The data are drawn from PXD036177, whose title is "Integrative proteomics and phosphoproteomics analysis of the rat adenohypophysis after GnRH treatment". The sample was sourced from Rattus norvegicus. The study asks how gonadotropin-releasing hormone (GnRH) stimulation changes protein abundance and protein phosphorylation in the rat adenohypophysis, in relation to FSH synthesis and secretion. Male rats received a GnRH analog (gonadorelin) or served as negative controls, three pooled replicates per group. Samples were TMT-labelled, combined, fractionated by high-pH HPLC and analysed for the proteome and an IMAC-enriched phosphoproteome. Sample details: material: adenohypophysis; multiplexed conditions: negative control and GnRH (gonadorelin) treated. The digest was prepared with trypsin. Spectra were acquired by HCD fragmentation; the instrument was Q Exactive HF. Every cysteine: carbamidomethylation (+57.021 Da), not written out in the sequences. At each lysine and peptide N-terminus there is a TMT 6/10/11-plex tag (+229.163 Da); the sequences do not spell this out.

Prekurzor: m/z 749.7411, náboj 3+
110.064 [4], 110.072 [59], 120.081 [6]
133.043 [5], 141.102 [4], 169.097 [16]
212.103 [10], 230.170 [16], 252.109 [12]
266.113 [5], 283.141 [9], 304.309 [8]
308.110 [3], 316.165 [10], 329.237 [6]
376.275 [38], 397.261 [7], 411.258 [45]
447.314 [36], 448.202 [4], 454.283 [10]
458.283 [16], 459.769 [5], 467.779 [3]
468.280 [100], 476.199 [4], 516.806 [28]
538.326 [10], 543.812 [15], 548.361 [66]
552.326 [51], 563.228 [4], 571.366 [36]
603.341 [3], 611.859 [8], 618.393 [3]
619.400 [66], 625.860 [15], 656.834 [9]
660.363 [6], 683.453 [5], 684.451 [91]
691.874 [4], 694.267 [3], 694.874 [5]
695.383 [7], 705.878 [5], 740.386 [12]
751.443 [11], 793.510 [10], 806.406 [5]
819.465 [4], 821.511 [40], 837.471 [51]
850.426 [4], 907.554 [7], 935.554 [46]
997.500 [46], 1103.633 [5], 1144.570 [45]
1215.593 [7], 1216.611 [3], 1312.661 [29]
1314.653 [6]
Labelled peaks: {"y_1 +K": 376.275, "y_2 +A": 447.314, "y_3 +T": 548.361, "y_4 +A": 619.400, "y_6 +SM": 837.471, "y_7 +C": 997.500, "y_8 +F": 1144.570, "y_10 +PA": 1312.661, "y_10^2+": 656.834, "b_1 +V": 329.237, "b_2 +E": 458.283, "b_3 +L": 571.366, "b_4 +L": 684.451, "b_5 +H": 821.511, "b_5^2+": 411.258, "b_6 +N": 935.554, "b_6^2+": 468.280, "b_7^2+ +P": 516.806, "b_8 +A": 1103.633, "b_8^2+": 552.326, "b_9^2+ +F": 625.860, "b_10^2+ +C": 705.878, "b_13^2+ +SMA": 850.426, "y_6-18": 819.465, "b_6-17^2+": 459.769, "b_8-17^2+": 543.812, "b_11-18^2+": 740.386, "b_12-17^2+": 806.406, "a_5": 793.510, "a_6": 907.554, "int PA-28": 141.102, "int PA": 169.097, "int NP": 212.103, "int HN": 252.109, "int NPA": 283.141, "int PAF": 316.165, "int PAFC": 476.199, "int PAFCS": 563.228, "int PAFCSM": 694.267, "Imm-H": 110.072, "Imm-F": 120.081, "Imm-C(cam)": 133.043, "intact tag": 230.170}
Sequence: VELLHNPAFCSMATAK
Confidence in the match: secure
Formula: C94[13C]8H165N23[15N]2O27S2; Monoisotopic mass: 2246.1957 Da; Explained intensity: 90%; Bonds covered: 14 of 15; From protein: Complement C3 (C3, P01026); Species: Rattus norvegicus; Measured neutral mass: 2246.201 Da; Stretches of unproven order: S11-M12